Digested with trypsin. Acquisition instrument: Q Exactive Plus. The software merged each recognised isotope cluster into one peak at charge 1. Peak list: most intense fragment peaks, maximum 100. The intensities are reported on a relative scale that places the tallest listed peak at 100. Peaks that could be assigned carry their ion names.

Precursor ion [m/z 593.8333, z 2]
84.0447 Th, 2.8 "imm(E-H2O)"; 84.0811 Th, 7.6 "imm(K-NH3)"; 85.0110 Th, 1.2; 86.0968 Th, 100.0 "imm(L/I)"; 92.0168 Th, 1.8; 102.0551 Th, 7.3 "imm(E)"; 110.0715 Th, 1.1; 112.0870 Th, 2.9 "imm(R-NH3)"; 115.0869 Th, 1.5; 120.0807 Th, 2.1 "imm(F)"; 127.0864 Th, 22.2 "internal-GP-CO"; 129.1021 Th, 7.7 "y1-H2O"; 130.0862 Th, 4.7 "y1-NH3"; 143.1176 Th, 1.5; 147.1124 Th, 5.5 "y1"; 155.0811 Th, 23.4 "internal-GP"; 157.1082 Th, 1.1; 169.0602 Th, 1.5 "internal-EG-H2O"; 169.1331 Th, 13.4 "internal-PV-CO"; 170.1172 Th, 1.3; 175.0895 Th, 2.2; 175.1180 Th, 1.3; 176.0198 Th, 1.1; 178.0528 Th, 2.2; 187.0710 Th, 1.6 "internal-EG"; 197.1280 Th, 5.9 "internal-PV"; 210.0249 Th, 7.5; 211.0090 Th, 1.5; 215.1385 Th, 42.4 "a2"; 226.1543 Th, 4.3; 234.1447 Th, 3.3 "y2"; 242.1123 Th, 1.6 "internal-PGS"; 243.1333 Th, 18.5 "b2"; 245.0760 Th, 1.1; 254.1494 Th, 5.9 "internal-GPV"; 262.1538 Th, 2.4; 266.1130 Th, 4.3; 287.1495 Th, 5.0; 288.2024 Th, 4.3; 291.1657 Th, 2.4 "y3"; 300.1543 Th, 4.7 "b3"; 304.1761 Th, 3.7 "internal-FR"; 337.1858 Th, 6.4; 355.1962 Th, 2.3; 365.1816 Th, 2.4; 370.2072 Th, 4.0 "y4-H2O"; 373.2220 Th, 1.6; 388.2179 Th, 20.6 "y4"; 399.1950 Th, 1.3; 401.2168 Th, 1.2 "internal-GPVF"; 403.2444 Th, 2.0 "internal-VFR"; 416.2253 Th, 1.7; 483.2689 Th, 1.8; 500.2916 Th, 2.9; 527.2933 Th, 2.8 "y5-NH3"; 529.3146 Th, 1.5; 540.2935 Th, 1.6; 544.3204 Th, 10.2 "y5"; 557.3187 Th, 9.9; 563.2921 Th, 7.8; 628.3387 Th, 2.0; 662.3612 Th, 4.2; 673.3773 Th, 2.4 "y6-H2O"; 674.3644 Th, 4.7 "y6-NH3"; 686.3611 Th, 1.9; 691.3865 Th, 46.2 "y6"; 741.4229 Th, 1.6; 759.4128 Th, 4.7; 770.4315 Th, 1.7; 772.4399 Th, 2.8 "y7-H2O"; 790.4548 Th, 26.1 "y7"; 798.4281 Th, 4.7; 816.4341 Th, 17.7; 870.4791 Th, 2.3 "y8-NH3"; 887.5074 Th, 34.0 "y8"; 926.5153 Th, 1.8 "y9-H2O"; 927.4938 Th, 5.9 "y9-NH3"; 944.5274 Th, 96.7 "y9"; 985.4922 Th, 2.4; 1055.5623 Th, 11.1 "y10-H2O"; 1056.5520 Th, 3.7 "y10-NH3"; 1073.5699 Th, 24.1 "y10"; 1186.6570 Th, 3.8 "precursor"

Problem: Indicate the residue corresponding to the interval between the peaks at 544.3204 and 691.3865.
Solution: A gap of 147.0661 fits phenylalanine (F), residue mass 147.0684.

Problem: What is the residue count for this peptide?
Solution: The peptide has 11 residues.

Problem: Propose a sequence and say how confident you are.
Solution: IEGPVFRPGSK, probability 99%